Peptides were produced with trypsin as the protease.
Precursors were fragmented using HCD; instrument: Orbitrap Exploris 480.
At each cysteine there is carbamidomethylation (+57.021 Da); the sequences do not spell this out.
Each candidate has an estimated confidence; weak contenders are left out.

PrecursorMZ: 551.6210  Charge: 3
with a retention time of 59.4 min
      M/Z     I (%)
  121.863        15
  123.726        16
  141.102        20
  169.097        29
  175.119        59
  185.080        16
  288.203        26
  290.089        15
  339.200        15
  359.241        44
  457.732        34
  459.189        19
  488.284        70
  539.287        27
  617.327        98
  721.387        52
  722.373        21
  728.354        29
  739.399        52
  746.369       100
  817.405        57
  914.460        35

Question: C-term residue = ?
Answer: R (arginine).

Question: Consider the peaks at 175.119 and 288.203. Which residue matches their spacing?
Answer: The peaks are 113.084 apart, matching leucine or isoleucine (L/I) with residue mass 113.084.

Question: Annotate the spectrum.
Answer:
175.119,y_1
288.203,y_2
359.241,y_3
488.284,y_4
617.327,y_5
746.369,y_6
817.405,y_7
914.460,y_8
457.732,y_8++
169.097,b_2
539.287,b_5
739.399,b_7
728.354,y_6-H2O
721.387,b_7-H2O
722.373,b_7-NH3
141.102,a_2

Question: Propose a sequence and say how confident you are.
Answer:
- APLQELSPAEEEALR: 99%

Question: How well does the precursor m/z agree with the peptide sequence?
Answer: The error is -0.3 ppm relative to the theoretical m/z of 551.6212.

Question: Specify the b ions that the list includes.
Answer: b2, b5 and b7.